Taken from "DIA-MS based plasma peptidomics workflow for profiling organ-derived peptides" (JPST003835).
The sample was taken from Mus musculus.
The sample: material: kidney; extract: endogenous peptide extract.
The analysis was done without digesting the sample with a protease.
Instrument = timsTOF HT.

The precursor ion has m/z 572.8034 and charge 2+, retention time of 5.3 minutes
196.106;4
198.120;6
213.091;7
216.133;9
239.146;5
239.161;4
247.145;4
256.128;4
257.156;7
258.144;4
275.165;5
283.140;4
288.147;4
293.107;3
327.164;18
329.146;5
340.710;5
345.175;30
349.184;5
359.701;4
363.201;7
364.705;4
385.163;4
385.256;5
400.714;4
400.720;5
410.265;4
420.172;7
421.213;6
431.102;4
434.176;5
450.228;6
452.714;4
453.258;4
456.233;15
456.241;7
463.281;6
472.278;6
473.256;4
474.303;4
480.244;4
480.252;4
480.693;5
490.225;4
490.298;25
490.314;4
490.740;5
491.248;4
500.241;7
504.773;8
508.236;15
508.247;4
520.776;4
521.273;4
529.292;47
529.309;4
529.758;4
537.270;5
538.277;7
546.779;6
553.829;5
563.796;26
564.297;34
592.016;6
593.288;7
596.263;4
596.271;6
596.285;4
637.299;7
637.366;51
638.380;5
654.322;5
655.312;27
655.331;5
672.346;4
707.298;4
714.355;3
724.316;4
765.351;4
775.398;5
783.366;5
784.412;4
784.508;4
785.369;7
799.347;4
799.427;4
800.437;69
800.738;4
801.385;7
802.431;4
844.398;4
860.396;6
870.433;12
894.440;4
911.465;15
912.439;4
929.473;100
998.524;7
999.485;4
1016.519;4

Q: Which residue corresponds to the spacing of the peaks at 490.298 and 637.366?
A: Measured gap 147.068 versus residue mass 147.068: a match to phenylalanine (F).

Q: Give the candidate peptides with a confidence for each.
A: SKEYFSKQK [secure]

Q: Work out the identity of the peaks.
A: 929.47 is y7, 800.44 is y6, 637.37 is y5, 529.29 is y8^2+, 564.30 is precursor-17^2+, 345.18 is b3, 655.31 is b5, 563.80 is precursor-18^2+, 490.30 is y4, 327.16 is b3-18, 508.24 is b4, 911.47 is y7-18, 456.23 is y7-18^2+, 870.43 is b7, 216.13 is b2, 363.20 is int. FSK, 637.30 is b5-18, 198.12 is b2-18, 385.26 is y3-18, 490.74 is b8-18^2+, 400.72 is y6^2+, 480.24 is a4, 258.14 is y2-17, 724.32 is b6-18, 521.27 is y8-17^2+ iso1, 490.23 is b4-18, 520.78 is y8-17^2+, 912.44 is y7-17

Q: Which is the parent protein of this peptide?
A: Peroxiredoxin-1 (Prdx1, P35700), residues 191 to 199.

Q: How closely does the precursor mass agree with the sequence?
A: The error is -0.2 ppm, given a calculated m/z of 572.8035.

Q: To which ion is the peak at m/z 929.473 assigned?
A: At m/z 929.473: y7, corresponding to the last 7 residues (EYFSKQK), charge 1+.

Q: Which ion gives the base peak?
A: You are looking at y7 at m/z 929.473, which corresponds to the last 7 residues (EYFSKQK), charge 1+.